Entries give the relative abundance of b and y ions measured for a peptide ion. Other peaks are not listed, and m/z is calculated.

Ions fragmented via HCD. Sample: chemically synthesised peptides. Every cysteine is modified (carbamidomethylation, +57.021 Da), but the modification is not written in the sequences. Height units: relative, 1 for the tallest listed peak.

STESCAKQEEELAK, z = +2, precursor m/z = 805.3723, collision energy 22
147.113,0.37 y1
189.087,0.08 b2
218.150,0.56 y2
331.234,0.30 y3
460.277,0.34 y4
589.319,0.15 y5
603.295,0.16 y10^2+
636.229,0.17 b6
640.259,0.39 b11^2+
646.811,1.00 y11^2+
696.801,0.33 b12^2+
711.332,0.57 y12^2+
718.362,0.14 y6
732.320,0.22 b13^2+
761.856,0.19 y13^2+
764.324,0.23 b7
846.420,0.44 y7
892.383,0.10 b8
974.515,0.22 y8
1021.425,0.22 b9
1045.552,0.27 y9
1150.468,0.21 b10
1205.583,0.10 y10
1279.511,0.28 b11
1292.615,0.10 y11
1392.595,0.28 b12
1463.632,0.47 b13

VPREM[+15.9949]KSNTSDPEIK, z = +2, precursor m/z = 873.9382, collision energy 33
147.113,0.08 y1
197.128,0.01 b2
260.197,0.33 y2
353.230,0.03 b3
389.239,0.03 y3
482.272,0.02 b4
486.292,1.00 y4
601.319,0.03 y5
629.308,0.02 b5
631.296,0.14 b11^2+
679.822,0.02 b12^2+
744.343,0.26 b13^2+
757.403,0.02 b6
789.399,0.01 y7
800.885,0.10 b14^2+
824.404,0.03 y14^2+
958.477,0.01 b8
990.474,0.02 y9
1118.569,0.01 y10
1146.557,0.01 b10
1261.584,0.42 b11
1487.679,0.02 b13

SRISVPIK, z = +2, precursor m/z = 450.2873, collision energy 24
147.113,0.64 y1
244.140,0.02 b2
260.197,0.04 y2
272.166,0.01 b5^2+
320.692,0.59 b6^2+
357.250,0.40 y3
377.235,0.02 b7^2+
444.257,0.03 b4
543.325,0.92 b5
640.378,0.03 b6
656.434,0.04 y6
753.462,1.00 b7

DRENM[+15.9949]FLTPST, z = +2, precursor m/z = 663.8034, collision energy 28
120.066,0.03 y1
207.098,0.08 y2
272.135,0.01 b2
304.150,1.00 y3
331.632,0.02 b5^2+
401.178,0.01 b3
405.198,0.17 y4
461.708,0.02 b7^2+
512.232,0.13 b8^2+
515.221,0.01 b4
560.758,0.02 b9^2+
604.274,0.01 b10^2+
662.256,0.06 b5
809.325,0.07 b6
922.409,0.24 b7
1023.456,0.78 b8
1207.541,0.01 b10

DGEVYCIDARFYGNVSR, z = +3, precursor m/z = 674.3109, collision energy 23
173.056,0.05 b2
175.119,0.01 y1
302.098,0.34 b3
401.167,0.14 b4
475.262,0.01 y4
499.762,0.02 y8^2+
532.284,0.03 y5
535.281,0.07 y9^2+
564.230,0.03 b5
590.259,0.02 b10^2+
592.794,0.08 y10^2+
649.336,0.09 y11^2+
663.793,0.01 b11^2+
695.347,0.02 y6
724.261,0.01 b6
729.351,0.35 y12^2+
745.324,0.01 b12^2+
810.883,1.00 y13^2+
842.416,0.01 y7
860.417,0.44 y14^2+
924.939,0.03 y15^2+
952.372,0.01 b8

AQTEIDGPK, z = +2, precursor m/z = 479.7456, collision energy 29
147.113,0.03 y1
200.103,0.33 b2
244.166,0.05 y2
301.151,0.03 b3
301.187,0.30 y3
380.198,0.01 y7^2+
416.214,0.11 y4
444.227,0.02 y8^2+
529.298,0.13 y5
658.341,0.17 y6
759.388,1.00 y7
812.378,0.01 b8
887.447,0.01 y8

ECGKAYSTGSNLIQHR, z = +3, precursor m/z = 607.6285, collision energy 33
175.119,0.39 y1
277.164,0.10 y4^2+
290.081,0.07 b2
312.178,0.22 y2
390.727,0.08 y6^2+
434.243,0.08 y7^2+
440.236,0.84 y3
462.754,0.09 y8^2+
513.278,0.07 y9^2+
546.234,0.10 b5
553.320,1.00 y4
556.794,0.10 y10^2+
638.326,0.07 y11^2+
666.405,0.29 y5
673.844,0.09 y12^2+
766.402,0.18 y14^2+
780.448,0.22 y6
924.501,0.19 y8
1155.474,0.11 b11

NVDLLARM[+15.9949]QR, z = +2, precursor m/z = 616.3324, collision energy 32
175.119,0.33 y1
214.119,0.39 b2
303.178,0.10 y2
329.146,0.40 b3
339.179,0.02 y5^2+
395.721,0.03 y6^2+
442.230,0.18 b4
450.213,0.06 y3
452.263,1.00 y7^2+
509.777,0.07 y8^2+
555.314,0.06 b5
559.311,0.02 y9^2+
606.314,0.01 y4
626.351,0.02 b6
677.351,0.01 y5
782.452,0.09 b7
790.435,0.01 y6
929.487,0.01 b8
1018.546,0.01 y8
1057.546,0.05 b9

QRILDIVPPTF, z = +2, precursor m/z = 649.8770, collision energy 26
166.086,0.05 y1
267.134,0.01 y2
364.187,0.04 y3
370.227,0.01 b6^2+
419.761,0.02 b7^2+
461.239,0.95 y4
468.287,0.03 b8^2+
511.335,0.01 b4
516.814,0.01 b9^2+
560.308,0.02 y5
626.362,0.03 b5
739.446,0.07 b6
838.515,1.00 b7
935.567,0.01 b8
1133.668,0.01 b10

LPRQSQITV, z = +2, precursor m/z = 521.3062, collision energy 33
118.086,0.11 y1
211.144,0.01 b2
219.134,0.68 y2
248.156,0.01 b4^2+
291.672,0.02 b5^2+
332.218,0.01 y3
355.701,0.34 b6^2+
367.245,0.03 b3
412.243,0.05 b7^2+
460.277,0.01 y4
462.767,0.10 b8^2+
464.764,0.01 y8^2+
495.304,0.03 b4
547.309,0.01 y5
582.336,0.09 b5
675.367,0.01 y6
710.394,1.00 b6
823.478,0.47 b7
831.468,0.03 y7
924.526,0.07 b8
928.521,0.07 y8

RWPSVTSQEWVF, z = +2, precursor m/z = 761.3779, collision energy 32
166.086,0.11 y1
265.155,0.12 y2
343.188,0.09 b2
364.198,0.03 b6^2+
471.743,0.03 b8^2+
527.273,0.05 b4
536.265,0.12 b9^2+
626.341,0.15 b5
629.304,0.13 b10^2+
678.838,0.07 b11^2+
727.389,0.14 b6
814.421,0.08 b7
942.479,0.17 b8
1071.522,1.00 b9
1257.601,0.34 b10
1356.670,0.03 b11

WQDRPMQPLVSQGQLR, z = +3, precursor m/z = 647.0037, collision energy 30
175.119,0.21 y1
471.716,0.46 b7^2+
473.283,0.26 y4
499.293,0.16 y9^2+
520.243,0.25 b8^2+
576.785,0.06 b9^2+
586.273,0.05 b4
601.342,0.16 y5
688.374,1.00 y6
755.420,0.16 y13^2+
787.442,0.88 y7
812.933,0.28 y14^2+
814.366,0.06 b6
876.962,0.13 y15^2+
900.526,0.18 y8
942.425,0.66 b7
997.579,0.45 y9
1152.562,0.05 b9